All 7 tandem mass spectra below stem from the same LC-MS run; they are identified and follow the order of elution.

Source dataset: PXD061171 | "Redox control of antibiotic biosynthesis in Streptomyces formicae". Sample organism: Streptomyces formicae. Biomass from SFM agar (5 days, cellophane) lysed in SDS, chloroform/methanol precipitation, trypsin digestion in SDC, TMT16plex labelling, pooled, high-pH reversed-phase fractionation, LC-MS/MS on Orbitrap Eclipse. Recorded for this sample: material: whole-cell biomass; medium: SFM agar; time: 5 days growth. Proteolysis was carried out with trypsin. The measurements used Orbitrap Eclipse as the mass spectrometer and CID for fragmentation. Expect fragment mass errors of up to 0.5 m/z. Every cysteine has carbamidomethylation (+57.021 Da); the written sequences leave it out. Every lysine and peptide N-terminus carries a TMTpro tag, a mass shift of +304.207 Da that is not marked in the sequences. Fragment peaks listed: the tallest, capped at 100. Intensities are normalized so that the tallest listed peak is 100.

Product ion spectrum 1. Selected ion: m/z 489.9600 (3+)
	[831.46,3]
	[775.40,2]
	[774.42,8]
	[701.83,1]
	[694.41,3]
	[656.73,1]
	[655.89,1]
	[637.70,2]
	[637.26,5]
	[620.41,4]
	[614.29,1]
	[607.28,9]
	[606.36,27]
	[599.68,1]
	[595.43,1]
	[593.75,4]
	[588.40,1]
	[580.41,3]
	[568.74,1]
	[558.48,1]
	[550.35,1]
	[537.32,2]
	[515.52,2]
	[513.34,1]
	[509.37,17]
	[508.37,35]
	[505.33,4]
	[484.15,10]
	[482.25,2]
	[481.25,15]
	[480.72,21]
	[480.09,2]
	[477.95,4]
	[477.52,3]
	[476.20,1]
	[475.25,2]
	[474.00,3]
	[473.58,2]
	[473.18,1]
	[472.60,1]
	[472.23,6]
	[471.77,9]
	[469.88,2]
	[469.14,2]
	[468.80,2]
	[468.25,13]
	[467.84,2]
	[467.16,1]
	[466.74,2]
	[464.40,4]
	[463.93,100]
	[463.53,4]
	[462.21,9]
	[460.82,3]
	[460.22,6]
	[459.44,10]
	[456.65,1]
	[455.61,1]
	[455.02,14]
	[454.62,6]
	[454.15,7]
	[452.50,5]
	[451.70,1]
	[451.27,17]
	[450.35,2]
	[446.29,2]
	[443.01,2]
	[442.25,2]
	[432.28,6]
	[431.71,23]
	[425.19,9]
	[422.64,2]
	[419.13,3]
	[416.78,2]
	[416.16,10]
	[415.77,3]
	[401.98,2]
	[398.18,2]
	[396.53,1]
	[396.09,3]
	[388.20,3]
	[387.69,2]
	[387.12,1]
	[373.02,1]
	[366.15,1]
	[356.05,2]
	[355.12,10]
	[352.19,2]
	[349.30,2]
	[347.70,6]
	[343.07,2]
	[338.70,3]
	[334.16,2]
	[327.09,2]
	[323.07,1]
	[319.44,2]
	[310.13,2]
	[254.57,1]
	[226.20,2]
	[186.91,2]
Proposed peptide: TVTPAGEGK
Certainty: 99%
Mods: only the fixed ones
Molecular formula: C52[13C]14H112N12[15N]4O20
Calculated mass: 1466.8590 Da
Organism: Streptomyces formicae
Peak identities: 451.27 [y1], 508.37 [y2], 637.26 [y3], 694.41 [y4], 347.70 [y4^2], 431.71 [y6^2], 505.33 [b2], 606.36 [b3], 774.42 [b5], 831.46 [b6], 416.16 [b6^2], 480.72 [b7^2], 471.77 [b7-18^2], 484.15 [parent-18^3], 607.28 [b3+i], 775.40 [b5+i]

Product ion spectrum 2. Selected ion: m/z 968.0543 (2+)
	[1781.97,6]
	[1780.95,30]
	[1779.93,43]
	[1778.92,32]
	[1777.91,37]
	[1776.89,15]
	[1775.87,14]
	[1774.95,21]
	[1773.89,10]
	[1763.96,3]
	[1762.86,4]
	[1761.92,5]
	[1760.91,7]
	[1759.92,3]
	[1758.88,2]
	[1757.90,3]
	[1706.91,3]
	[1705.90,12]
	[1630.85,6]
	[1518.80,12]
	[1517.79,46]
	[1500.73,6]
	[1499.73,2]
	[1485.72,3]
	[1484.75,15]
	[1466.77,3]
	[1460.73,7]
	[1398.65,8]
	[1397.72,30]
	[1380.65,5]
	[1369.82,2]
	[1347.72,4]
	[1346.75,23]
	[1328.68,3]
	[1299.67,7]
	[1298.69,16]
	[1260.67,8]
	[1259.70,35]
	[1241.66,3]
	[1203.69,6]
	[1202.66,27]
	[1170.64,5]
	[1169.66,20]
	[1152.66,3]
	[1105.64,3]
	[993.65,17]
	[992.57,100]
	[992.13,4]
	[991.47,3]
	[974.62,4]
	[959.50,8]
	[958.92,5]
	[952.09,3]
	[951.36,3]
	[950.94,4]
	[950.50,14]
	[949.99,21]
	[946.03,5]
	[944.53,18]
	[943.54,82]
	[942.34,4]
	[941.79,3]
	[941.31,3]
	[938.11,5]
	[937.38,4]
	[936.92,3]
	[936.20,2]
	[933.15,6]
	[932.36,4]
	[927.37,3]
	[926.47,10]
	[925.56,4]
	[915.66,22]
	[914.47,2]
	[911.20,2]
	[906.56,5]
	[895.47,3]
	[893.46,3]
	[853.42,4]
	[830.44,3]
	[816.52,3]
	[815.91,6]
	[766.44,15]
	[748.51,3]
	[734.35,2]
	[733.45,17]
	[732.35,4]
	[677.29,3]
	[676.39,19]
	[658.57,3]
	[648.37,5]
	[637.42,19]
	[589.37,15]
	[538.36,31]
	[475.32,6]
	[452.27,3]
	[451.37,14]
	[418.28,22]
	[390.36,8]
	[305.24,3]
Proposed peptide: IGNSGPLPEEVSK
Certainty: 99%
Mods: only the fixed ones
Molecular formula: C73[13C]14H145N17[15N]4O27
Calculated mass: 1934.0970 Da
Peak identities: 451.37 [y1], 538.36 [y2], 637.42 [y3], 766.44 [y4], 895.47 [y5], 992.57 [y6], 1105.64 [y7], 1202.66 [y8], 1259.70 [y9], 1346.75 [y10], 1460.73 [y11], 1517.79 [y12], 418.28 [b1], 475.32 [b2], 589.37 [b3], 676.39 [b4], 733.45 [b5], 830.44 [b6], 943.54 [b7], 1169.66 [b9], 1298.69 [b10], 1397.72 [b11], 1484.75 [b12], 748.51 [y4-18], 974.62 [y6-18], 1241.66 [y9-18], 1328.68 [y10-18], 1499.73 [y12-18], 1500.73 [y12-17], 925.56 [b7-18], 926.47 [b7-17], 1152.66 [b9-17], 1380.65 [b11-17], 1466.77 [b12-18], 390.36 [a1], 648.37 [a4], 452.27 [y1+i], 677.29 [b4+i], 734.35 [b5+i], 927.37 [b7-17+i], 944.53 [b7+i], 993.65 [y6+i], 1170.64 [b9+i], 1203.69 [y8+i], 1260.67 [y9+i], 1299.67 [b10+i], 1347.72 [y10+i], 1398.65 [b11+i], 1485.72 [b12+i], 1518.80 [y12+i]

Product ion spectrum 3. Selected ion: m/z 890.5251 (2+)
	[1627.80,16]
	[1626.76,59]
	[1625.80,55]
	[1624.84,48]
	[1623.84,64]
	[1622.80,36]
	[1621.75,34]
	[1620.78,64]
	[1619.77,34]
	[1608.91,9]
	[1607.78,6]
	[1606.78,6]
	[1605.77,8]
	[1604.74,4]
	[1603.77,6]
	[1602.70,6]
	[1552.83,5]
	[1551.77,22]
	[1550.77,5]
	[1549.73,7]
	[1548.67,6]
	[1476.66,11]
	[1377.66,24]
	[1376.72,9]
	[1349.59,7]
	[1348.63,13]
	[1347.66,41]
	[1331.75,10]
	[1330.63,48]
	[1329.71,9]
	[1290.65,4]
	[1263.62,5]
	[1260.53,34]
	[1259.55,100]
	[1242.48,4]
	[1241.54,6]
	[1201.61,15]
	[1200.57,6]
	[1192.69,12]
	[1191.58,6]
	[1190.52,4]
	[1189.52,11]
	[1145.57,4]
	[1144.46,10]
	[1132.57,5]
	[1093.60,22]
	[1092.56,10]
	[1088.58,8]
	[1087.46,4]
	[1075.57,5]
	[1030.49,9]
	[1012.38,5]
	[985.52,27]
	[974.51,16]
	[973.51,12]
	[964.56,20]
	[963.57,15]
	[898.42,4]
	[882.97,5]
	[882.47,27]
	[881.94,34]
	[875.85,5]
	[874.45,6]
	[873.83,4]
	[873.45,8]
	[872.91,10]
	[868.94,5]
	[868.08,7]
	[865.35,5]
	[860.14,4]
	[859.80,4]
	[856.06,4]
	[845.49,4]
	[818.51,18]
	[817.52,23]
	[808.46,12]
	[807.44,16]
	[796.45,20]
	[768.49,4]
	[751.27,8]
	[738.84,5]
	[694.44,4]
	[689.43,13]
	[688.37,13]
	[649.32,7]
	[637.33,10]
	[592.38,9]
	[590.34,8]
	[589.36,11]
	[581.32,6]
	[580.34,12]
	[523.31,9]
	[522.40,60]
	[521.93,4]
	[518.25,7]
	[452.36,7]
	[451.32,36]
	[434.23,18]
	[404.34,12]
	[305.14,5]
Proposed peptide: VNAVEGVNIEK
Certainty: 90%
Mods: only the fixed ones
Molecular formula: C66[13C]14H136N16[15N]4O24
Calculated mass: 1779.0387 Da
Organism: Streptomyces formicae
Peak identities: 451.32 [y1], 580.34 [y2], 807.44 [y4], 963.57 [y6], 1092.56 [y7], 1191.58 [y8], 1376.72 [y10], 404.34 [b1], 518.25 [b2], 589.36 [b3], 688.37 [b4], 817.52 [b5], 973.51 [b7], 1087.46 [b8], 1200.57 [b9], 1329.71 [b10], 434.23 [y1-17], 1075.57 [y7-17], 881.94 [parent-18^2], 452.36 [y1+i], 581.32 [y2+i]

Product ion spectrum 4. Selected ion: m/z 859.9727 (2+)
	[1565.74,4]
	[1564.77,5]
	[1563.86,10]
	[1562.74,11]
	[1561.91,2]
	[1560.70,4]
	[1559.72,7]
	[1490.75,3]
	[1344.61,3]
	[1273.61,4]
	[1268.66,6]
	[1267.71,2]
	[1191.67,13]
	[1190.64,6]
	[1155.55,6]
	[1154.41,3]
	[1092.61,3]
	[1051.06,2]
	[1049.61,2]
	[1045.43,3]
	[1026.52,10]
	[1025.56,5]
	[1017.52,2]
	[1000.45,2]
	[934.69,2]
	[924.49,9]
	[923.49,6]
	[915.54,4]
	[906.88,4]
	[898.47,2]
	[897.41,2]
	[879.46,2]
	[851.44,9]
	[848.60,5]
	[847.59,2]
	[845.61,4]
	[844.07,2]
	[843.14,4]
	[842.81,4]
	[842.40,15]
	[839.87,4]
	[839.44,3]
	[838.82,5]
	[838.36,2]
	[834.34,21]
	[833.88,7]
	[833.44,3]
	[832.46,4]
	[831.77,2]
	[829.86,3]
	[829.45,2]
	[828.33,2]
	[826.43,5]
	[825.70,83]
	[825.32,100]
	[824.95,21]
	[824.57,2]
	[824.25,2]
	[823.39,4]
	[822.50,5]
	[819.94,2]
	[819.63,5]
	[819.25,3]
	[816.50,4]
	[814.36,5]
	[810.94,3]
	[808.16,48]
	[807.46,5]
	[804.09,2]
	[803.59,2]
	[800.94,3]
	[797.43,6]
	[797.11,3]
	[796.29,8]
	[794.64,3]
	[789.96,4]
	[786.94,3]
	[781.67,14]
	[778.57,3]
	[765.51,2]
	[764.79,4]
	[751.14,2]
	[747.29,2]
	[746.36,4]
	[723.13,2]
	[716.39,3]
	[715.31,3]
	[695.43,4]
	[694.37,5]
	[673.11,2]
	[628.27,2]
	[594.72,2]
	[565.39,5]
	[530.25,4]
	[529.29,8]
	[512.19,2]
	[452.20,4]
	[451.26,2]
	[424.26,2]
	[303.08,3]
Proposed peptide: FLEGATPAVPEQR
Certainty: 90%
Mods: only the fixed ones
Molecular formula: C71[13C]7H124N18[15N]2O23
Calculated mass: 1717.9324 Da
Organism: Streptomyces formicae
Peak identities: 303.08 [y2], 529.29 [y4], 628.27 [y5], 897.41 [y8], 1025.56 [y10], 1267.71 [y12], 452.20 [b1], 565.39 [b2], 694.37 [b3], 822.50 [b5], 923.49 [b6], 1190.64 [b9], 512.19 [y4-17], 879.46 [y8-18], 424.26 [a1]

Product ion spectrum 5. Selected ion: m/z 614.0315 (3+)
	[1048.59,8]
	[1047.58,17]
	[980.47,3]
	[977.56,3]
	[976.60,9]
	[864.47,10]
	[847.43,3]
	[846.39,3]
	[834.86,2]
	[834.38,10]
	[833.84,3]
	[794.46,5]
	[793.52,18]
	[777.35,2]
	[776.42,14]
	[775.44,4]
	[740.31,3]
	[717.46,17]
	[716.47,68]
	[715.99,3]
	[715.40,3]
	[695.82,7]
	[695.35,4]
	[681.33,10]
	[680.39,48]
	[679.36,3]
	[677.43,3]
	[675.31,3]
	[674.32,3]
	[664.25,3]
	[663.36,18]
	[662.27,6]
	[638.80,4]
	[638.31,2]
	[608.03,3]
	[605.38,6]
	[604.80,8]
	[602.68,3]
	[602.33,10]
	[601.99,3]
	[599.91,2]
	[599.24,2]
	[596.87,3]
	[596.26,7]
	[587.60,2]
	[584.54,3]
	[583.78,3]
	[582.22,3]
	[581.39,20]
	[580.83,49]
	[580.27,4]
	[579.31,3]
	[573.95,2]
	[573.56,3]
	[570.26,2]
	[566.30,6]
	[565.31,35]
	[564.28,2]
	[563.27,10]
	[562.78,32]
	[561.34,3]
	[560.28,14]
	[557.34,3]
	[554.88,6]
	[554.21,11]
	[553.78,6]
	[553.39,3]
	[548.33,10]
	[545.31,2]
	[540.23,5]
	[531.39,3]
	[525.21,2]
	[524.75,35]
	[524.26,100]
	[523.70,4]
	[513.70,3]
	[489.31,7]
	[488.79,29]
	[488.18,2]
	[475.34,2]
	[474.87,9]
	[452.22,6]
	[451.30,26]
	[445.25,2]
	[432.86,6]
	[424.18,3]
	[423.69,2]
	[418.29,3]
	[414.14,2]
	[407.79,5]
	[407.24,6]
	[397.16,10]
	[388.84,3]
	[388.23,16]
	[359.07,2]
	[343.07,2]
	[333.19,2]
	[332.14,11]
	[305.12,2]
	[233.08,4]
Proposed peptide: LLGQPYALDNK
Certainty: 99%
Mods: only the fixed ones
Molecular formula: C72[13C]14H140N16[15N]4O23
Calculated mass: 1839.0751 Da
Organism: Streptomyces formicae
Peak identities: 451.30 [y1], 565.31 [y2], 680.39 [y3], 793.52 [y4], 397.16 [y4^2], 864.47 [y5], 562.78 [y7^2], 418.29 [b1], 531.39 [b2], 716.47 [b4], 976.60 [b6], 488.79 [b6^2], 1047.58 [b7], 524.26 [b7^2], 580.83 [b8^2], 548.33 [y2-17], 663.36 [y3-17], 775.44 [y4-18], 776.42 [y4-17], 452.22 [y1+i], 566.30 [y2+i], 664.25 [y3-17+i], 681.33 [y3+i], 717.46 [b4+i], 777.35 [y4-17+i], 794.46 [y4+i], 977.56 [b6+i], 1048.59 [b7+i]

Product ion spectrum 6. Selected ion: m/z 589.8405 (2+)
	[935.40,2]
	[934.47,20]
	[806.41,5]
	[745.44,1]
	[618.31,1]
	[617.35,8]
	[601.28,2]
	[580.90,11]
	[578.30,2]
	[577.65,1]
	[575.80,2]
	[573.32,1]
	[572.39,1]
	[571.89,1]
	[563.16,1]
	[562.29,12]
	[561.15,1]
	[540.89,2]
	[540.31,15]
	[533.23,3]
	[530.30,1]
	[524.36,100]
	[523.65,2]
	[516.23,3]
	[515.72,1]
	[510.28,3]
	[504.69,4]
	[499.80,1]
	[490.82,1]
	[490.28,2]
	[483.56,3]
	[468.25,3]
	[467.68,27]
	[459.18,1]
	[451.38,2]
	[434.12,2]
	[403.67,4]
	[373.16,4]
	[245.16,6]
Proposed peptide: EQPFQLL
Certainty: 95%
Mods: only the fixed ones
Molecular formula: C49[13C]7H88N10[15N]2O15
Calculated mass: 1177.6668 Da
Organism: Streptomyces formicae
Peak identities: 245.16 [y2], 373.16 [y3], 617.35 [y5], 562.29 [b2], 806.41 [b4], 934.47 [b5], 580.90 [parent-18^2], 563.16 [b2+i], 618.31 [y5+i], 935.40 [b5+i]

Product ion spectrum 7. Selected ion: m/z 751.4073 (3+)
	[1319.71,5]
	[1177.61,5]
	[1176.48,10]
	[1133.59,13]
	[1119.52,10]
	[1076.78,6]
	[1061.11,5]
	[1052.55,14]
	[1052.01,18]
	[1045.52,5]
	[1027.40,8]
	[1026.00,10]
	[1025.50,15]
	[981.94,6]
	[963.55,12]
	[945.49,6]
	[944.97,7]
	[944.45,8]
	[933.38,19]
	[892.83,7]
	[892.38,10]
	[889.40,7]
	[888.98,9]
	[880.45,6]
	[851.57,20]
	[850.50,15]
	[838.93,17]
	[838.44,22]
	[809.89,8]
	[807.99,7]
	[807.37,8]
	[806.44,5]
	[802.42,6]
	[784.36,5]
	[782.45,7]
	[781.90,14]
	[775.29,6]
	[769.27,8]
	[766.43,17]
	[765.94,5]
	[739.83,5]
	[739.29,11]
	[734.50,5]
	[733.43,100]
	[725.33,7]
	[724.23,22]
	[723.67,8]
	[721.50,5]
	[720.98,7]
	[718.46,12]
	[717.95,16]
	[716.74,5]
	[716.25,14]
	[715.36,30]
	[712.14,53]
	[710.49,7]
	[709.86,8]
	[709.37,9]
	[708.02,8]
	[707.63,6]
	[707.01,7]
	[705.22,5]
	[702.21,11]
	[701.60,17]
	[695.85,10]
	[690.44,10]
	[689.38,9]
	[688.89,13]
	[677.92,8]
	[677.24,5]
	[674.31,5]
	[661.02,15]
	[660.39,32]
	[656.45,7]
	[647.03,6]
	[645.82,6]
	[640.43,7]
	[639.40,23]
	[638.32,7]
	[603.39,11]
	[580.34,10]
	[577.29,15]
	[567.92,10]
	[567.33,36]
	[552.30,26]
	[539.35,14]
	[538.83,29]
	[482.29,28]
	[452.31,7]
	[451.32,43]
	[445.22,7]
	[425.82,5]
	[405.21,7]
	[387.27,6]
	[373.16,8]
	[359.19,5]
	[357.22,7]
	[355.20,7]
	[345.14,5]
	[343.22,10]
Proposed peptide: FVLGELLGWGDALTEGSAL
Certainty: 90%
Mods: only the fixed ones
Molecular formula: C98[13C]7H163N21[15N]2O31
Calculated mass: 2251.2061 Da
Organism: Streptomyces formicae
Peak identities: 577.29 [y6], 690.44 [y7], 933.38 [y10], 1119.52 [y11], 1176.48 [y12], 721.50 [b4], 850.50 [b5], 963.55 [b6], 1076.78 [b7], 1133.59 [b8], 567.33 [b8^2], 1319.71 [b9], 660.39 [b9^2], 688.89 [b10^2], 781.90 [b12^2], 838.44 [b13^2], 888.98 [b14^2], 1025.50 [b17^2], 1061.11 [b18^2], 1052.01 [b18-18^2], 1177.61 [y12+i]